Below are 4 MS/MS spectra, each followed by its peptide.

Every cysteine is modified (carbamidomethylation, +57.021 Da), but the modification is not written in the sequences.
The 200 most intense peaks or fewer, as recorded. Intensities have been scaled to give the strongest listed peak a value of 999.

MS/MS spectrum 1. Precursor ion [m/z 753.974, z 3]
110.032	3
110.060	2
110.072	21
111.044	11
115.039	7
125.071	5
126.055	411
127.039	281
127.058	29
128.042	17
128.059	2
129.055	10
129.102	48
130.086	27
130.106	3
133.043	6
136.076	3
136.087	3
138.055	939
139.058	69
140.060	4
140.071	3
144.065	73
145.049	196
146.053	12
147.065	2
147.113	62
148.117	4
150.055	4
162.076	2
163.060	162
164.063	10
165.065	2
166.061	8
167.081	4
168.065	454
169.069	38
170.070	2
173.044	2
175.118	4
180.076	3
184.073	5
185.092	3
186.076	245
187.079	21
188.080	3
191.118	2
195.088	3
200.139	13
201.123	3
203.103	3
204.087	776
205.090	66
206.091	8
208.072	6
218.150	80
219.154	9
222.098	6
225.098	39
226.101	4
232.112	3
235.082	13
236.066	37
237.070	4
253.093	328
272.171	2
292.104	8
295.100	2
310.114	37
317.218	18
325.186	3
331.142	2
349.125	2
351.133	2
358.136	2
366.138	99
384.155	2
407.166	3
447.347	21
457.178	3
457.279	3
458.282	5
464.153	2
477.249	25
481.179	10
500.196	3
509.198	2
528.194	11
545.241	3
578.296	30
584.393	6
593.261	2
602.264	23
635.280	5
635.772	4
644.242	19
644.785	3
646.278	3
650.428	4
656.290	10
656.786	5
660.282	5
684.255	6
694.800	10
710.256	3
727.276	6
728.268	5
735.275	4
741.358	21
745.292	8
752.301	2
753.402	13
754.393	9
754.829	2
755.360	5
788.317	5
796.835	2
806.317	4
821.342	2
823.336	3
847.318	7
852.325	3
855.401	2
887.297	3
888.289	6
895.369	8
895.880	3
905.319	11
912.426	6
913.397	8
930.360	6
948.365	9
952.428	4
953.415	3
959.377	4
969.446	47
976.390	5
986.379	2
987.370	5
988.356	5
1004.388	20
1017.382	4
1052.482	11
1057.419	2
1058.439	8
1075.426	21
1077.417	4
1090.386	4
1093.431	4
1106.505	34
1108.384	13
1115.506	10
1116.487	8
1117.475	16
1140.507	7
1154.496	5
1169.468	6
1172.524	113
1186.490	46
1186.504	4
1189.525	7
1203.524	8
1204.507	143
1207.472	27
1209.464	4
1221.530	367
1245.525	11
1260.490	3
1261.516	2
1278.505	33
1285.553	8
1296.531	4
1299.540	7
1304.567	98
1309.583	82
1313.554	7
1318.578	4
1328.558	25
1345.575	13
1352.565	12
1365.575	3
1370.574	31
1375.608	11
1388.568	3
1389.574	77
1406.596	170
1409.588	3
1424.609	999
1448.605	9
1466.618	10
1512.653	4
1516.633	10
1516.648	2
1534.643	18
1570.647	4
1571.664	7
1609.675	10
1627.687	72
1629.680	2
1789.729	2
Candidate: DHGGNYTCVAK, glycosylated (about 1038 Da of glycan, composition uncertain)
Estimated confidence: probable
Marked peaks: immonium H (110.07) | y1-H2O (129.10) | y1-NH3 (130.09) | y1-H2O isotope (130.11) | immonium C(cam) (133.04) | HexNAc fragment oxonium (138.06) | HexNAc fragment oxonium isotope (139.06) | HexNAc fragment oxonium (144.07) | y1 (147.11) | y1 isotope (148.12) | HexNAc-2H2O oxonium (168.07) | HexNAc-2H2O oxonium isotope (169.07) | HexNAc-2H2O oxonium 2nd isotope (170.07) | HexNAc-H2O oxonium (186.08) | HexNAc-H2O oxonium isotope (187.08) | HexNAc-H2O oxonium 2nd isotope (188.08) | HG internal (195.09) | y2-H2O (200.14) | HexNAc oxonium (204.09) | HexNAc oxonium isotope (205.09) | HexNAc oxonium 2nd isotope (206.09) | y2 (218.15) | y2 isotope (219.15) | a2 (225.10) | a2 isotope (226.10) | b2-H2O (235.08) | b2 (253.09) | b3 (310.11) | y3 (317.22) | CVA internal (331.14) | HexHexNAc oxonium (366.14) | y4 (477.25) | b5 (481.18) | Hex2HexNAc oxonium (528.19) | y5 (578.30) | b6 (644.24) | y6 (741.36) | b8 (905.32) | y9 (969.45) | a9 (976.39) | b9 (1004.39) | b10 (1075.43) | y10 (1106.51) | Y0 (1221.53) | Y1 (1424.61) | Y2 (1627.69)

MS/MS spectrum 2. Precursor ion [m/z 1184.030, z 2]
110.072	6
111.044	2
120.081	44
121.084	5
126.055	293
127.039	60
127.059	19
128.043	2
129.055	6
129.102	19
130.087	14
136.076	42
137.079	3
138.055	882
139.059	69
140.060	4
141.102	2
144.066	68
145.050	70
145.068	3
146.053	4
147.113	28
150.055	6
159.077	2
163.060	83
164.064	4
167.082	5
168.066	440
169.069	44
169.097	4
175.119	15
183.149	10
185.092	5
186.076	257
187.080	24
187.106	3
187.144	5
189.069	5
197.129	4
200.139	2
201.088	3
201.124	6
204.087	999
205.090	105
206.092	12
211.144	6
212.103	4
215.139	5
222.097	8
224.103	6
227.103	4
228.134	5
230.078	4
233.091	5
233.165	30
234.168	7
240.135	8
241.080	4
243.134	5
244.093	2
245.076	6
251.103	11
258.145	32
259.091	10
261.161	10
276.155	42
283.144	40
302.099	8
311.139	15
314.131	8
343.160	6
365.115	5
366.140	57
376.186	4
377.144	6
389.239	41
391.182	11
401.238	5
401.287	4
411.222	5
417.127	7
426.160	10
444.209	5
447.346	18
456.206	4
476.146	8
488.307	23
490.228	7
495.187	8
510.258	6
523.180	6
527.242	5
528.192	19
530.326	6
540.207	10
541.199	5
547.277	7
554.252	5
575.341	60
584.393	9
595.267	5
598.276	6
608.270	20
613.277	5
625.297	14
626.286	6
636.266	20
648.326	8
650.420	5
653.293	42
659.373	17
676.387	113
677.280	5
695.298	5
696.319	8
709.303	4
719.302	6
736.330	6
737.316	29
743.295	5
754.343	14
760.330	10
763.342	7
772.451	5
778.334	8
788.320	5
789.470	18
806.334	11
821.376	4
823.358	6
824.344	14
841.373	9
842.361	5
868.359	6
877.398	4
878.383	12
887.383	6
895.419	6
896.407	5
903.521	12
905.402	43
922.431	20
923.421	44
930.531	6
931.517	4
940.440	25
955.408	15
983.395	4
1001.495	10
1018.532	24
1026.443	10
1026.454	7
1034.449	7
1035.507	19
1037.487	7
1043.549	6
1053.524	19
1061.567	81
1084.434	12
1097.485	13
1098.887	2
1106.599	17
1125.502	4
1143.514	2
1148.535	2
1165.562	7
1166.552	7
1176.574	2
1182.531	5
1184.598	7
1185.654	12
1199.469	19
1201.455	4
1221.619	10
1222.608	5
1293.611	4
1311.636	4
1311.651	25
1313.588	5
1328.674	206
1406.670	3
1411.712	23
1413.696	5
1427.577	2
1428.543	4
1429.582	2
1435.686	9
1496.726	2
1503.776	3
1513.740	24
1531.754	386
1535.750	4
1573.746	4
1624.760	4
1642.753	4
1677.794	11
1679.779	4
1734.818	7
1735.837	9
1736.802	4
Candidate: YFDN[Glycan:HexNAc2Hex3Fuc1]ITSVIEK
Estimated confidence: probable
Marked peaks: immonium F (120.08) | immonium F isotope (121.08) | y1-H2O (129.10) | y1-NH3 (130.09) | immonium Y (136.08) | immonium Y isotope (137.08) | HexNAc fragment oxonium (138.06) | HexNAc fragment oxonium isotope (139.06) | HexNAc fragment oxonium 2nd isotope (140.06) | HexNAc fragment oxonium (144.07) | HexNAc fragment oxonium isotope (145.07) | y1 (147.11) | HexNAc-2H2O oxonium (168.07) | HexNAc-2H2O oxonium isotope (169.07) | SV-H2O internal (169.10) | HexNAc-H2O oxonium (186.08) | HexNAc-H2O oxonium isotope (187.08) | SV internal (187.11) | IT-CO internal (187.14) | IT-H2O internal (197.13) | NI-CO internal (200.14) | HexNAc oxonium (204.09) | HexNAc oxonium isotope (205.09) | HexNAc oxonium 2nd isotope (206.09) | IT internal (215.14) | NI internal (228.13) | DN internal (230.08) | IE internal (243.13) | y2-H2O (258.15) | y2 (276.16) | a2 (283.14) | b2 (311.14) | DNI internal (343.16) | HexHexNAc oxonium (366.14) | FDN internal (377.14) | y3 (389.24) | ITSV internal (401.24) | DNIT internal (444.21) | y4 (488.31) | FDNI internal (490.23) | Hex2HexNAc oxonium (528.19) | b4 (540.21) | y5 (575.34) | a5 (625.30) | b5-NH3 (636.27) | b5 (653.29) | y6 (676.39) | b6-NH3 (737.32) | b6 (754.34) | y7 (789.47) | b7-NH3 (824.34) | y8 (903.52) | b8-H2O (922.43) | b8-NH3 (923.42) | b8 (940.44) | y9 (1018.53) | b9-H2O (1035.51) | b9 (1053.52) | Y0 (1328.67) | Y1 (1531.75)

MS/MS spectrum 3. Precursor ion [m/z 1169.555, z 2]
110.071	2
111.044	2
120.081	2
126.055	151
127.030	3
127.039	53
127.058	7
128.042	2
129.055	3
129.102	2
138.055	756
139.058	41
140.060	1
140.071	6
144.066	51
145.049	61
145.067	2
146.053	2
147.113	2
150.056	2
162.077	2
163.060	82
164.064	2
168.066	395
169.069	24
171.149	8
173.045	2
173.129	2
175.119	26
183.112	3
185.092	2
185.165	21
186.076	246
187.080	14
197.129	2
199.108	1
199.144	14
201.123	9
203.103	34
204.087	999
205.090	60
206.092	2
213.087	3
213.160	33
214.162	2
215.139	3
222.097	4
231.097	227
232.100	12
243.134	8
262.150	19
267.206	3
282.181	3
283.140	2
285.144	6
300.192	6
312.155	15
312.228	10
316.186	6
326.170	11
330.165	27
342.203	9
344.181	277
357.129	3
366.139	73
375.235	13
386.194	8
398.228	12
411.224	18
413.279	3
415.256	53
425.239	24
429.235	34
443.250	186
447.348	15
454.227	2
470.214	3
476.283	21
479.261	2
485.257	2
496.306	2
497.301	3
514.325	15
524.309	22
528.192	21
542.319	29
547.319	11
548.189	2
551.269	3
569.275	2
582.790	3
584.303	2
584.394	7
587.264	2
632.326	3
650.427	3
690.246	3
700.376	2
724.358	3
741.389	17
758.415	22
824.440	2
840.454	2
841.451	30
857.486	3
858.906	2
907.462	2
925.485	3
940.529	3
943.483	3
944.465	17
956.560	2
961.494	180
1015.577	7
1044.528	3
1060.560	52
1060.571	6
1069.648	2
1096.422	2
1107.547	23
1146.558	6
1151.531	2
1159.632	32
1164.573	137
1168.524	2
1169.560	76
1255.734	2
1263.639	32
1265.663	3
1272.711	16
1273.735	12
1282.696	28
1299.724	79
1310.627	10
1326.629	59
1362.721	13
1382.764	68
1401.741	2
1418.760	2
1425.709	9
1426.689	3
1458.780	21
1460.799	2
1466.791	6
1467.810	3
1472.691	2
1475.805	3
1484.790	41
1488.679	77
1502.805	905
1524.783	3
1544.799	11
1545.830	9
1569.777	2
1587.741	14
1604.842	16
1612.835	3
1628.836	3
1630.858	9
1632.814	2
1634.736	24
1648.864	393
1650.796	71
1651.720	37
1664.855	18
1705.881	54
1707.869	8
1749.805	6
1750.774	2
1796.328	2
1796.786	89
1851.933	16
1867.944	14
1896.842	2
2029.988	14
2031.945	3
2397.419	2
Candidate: TEIVVPN[Glycan:HexNAc2Hex3Fuc1]ATLSR
Estimated confidence: probable
Marked peaks: HexNAc fragment oxonium (138.06) | HexNAc fragment oxonium isotope (139.06) | HexNAc fragment oxonium 2nd isotope (140.06) | HexNAc fragment oxonium (144.07) | HexNAc fragment oxonium isotope (145.07) | HexNAc-2H2O oxonium (168.07) | HexNAc-2H2O oxonium isotope (169.07) | VV-CO internal (171.15) | LS-CO internal (173.13) | y1 (175.12) | LS-H2O internal (183.11) | IV-CO internal (185.17) | HexNAc-H2O oxonium (186.08) | HexNAc-H2O oxonium isotope (187.08) | VP internal (197.13) | VV internal (199.14) | LS internal (201.12) | a2 (203.10) | HexNAc oxonium (204.09) | HexNAc oxonium isotope (205.09) | HexNAc oxonium 2nd isotope (206.09) | IV internal (213.16) | IV internal isotope (214.16) | TL internal (215.14) | b2 (231.10) | b2 isotope (232.10) | EI internal (243.13) | y2 (262.15) | PNA internal (283.14) | IVV internal (312.23) | b3-H2O (326.17) | EIV internal (342.20) | b3 (344.18) | HexHexNAc oxonium (366.14) | y3 (375.24) | a4 (415.26) | b4-H2O (425.24) | b4 (443.25) | y4 (476.28) | a5 (514.33) | b5-H2O (524.31) | Hex2HexNAc oxonium (528.19) | b5 (542.32) | y5 (547.32) | PNATLS internal (584.30) | y7-NH3 (741.39) | y7 (758.42) | precursor^2 (1169.56) | Y0 (1299.72) | Y1 (1502.81) | Y1+Fuc (1648.86) | Y2 (1705.88) | Y2+Fuc (1851.93) | Y3 (1867.94) | Y4 (2029.99)

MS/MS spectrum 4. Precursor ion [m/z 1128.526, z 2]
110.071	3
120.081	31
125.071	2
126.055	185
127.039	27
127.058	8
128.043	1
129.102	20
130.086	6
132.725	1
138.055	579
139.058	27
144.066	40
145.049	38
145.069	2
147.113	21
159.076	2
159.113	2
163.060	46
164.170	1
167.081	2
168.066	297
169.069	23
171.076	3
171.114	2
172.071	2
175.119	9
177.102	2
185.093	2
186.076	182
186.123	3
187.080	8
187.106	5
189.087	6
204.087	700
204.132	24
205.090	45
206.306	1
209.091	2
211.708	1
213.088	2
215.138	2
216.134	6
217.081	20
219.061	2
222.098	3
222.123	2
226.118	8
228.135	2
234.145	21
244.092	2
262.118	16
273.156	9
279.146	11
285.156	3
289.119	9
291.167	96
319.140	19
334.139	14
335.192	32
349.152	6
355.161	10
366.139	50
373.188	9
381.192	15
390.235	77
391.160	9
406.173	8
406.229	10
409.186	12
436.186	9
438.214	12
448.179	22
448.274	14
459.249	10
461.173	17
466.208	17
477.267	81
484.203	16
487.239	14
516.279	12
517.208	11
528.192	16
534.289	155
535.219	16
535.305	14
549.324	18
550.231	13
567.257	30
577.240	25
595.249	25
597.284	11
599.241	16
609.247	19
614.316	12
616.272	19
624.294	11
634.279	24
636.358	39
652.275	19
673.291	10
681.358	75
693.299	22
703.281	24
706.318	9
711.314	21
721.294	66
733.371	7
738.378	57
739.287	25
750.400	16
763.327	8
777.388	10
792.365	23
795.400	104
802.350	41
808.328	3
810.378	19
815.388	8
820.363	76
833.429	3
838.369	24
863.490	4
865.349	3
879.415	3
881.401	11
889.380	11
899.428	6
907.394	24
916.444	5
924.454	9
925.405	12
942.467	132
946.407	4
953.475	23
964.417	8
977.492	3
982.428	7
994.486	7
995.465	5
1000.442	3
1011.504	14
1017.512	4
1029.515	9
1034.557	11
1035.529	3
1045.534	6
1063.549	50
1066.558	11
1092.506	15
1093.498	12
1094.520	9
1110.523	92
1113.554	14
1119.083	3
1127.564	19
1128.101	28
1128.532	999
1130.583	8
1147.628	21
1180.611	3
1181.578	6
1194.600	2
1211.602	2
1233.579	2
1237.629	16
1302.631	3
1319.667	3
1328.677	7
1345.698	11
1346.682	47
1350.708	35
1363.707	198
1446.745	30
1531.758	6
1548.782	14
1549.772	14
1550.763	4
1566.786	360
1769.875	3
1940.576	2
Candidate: TDLGNLNSTLTSK, glycosylated (about 892 Da of glycan, composition uncertain)
Estimated confidence: probable
Marked peaks: y1-H2O (129.10) | HexNAc fragment oxonium (138.06) | HexNAc fragment oxonium isotope (139.06) | HexNAc fragment oxonium (144.07) | HexNAc fragment oxonium isotope (145.07) | y1 (147.11) | HexNAc-2H2O oxonium (168.07) | HexNAc-2H2O oxonium isotope (169.07) | ST-H2O internal (171.08) | LG internal (171.11) | GN internal (172.07) | HexNAc-H2O oxonium (186.08) | HexNAc-H2O oxonium isotope (187.08) | ST internal (189.09) | HexNAc oxonium (204.09) | HexNAc oxonium isotope (205.09) | TL internal (215.14) | y2-H2O (216.13) | b2 (217.08) | NL internal (228.14) | y2 (234.15) | LGN internal (285.16) | y3 (335.19) | HexHexNAc oxonium (366.14) | y4 (448.27) | b5-NH3 (484.20) | Hex2HexNAc oxonium (528.19) | y5 (549.32) | b6-NH3 (597.28) | b6 (614.32) | y6 (636.36) | y7 (750.40) | b10-H2O (1011.50) | b10 (1029.52) | y10 (1034.56) | b11-NH3 (1113.55) | y11 (1147.63) | Y0 (1363.71) | Y1 (1566.79)

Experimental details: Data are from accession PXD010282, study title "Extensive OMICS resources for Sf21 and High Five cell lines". The study's record names Spodoptera frugiperda and Trichoplusia ni. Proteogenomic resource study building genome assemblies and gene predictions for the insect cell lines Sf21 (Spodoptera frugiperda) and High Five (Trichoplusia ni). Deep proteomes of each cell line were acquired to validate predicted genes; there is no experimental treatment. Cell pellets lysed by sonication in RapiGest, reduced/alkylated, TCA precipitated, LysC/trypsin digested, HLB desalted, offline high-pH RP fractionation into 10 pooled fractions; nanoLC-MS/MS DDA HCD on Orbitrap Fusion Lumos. enzyme=trypsin. Fragment peaks have been charge-reduced to 1+ wherever their charge could be determined.